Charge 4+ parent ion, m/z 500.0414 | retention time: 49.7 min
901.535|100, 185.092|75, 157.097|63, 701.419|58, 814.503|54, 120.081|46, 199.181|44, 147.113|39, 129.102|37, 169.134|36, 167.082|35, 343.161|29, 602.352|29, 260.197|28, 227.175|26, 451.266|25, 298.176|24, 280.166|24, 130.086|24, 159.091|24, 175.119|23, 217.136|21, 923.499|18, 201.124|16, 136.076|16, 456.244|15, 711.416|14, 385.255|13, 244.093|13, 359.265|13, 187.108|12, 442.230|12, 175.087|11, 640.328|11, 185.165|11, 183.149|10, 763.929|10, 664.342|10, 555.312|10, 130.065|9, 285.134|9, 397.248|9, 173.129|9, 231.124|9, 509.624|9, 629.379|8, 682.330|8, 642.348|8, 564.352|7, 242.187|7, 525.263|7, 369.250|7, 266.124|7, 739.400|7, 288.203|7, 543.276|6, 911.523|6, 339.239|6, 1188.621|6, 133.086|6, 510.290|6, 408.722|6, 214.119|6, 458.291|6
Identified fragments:
- 175.119: y1
- 288.203: y2
- 451.266: y3
- 564.352: y4
- 711.416: y5
- 923.499: y7
- 1188.621: y9
- 763.929: y12++
- 509.624: y12+++
- 227.175: b2
- 199.181: a2
- 120.081: immonium F
- 136.076: immonium Y
Rank 1: LLLMPLKHQPDFIYLR
Probability: 99%
Mods: none
Calculated mass: 1996.1332 Da
Error: +1.6 ppm
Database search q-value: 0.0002
Source protein: Electrogenic sodium bicarbonate cotransporter 1 (Slc4a4, O88343)
Protein positions: 928-943
Residues whose order the peaks leave open: L3-M4, P5-K7, H8-Q9, P10-D11

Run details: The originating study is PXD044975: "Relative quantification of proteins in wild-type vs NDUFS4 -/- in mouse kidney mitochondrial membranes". This sample is of Mus musculus origin. Experimental condition: material: kidney mitochondrial membranes; genotype: wild type; health: healthy; time: age 4-5 weeks. The protein sample was treated with trypsin for digestion. Spectra were acquired by HCD fragmentation; the instrument was Q Exactive HF.